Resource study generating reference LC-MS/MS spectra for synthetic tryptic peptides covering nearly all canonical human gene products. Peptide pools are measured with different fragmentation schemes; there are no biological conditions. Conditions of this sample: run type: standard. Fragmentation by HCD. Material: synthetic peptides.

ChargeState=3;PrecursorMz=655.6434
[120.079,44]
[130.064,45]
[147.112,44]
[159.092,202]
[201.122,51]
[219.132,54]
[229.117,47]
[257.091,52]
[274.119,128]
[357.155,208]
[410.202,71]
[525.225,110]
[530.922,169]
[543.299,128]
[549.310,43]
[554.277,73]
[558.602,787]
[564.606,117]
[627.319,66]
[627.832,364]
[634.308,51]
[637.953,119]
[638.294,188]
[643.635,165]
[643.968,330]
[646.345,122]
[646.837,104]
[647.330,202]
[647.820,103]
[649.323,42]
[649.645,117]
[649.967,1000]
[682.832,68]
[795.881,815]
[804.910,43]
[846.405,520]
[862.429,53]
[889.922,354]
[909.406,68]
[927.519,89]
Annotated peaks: 649.967 = precursor-NH3+++, 795.881 = y13++, 846.405 = y14++, 889.922 = y15++, 357.155 = b3-H2O, 159.092 = immonium W, 530.922 = y13+++, 274.119 = b2, 649.645 = precursor-H2O+++, 564.606 = y14+++, 554.277 = y9++, 682.832 = y11++, 201.122 = VE-CO internal, 229.117 = VE internal, 147.112 = y1, 120.079 = immonium F
Peptide call: WSTPEAWADDVERFQK
Probability: 90%
Runners-up: none
Molecular formula: C89H125N23O28
Cleavages seen: 6 of 15
Precursor neutral mass: 1963.908 Da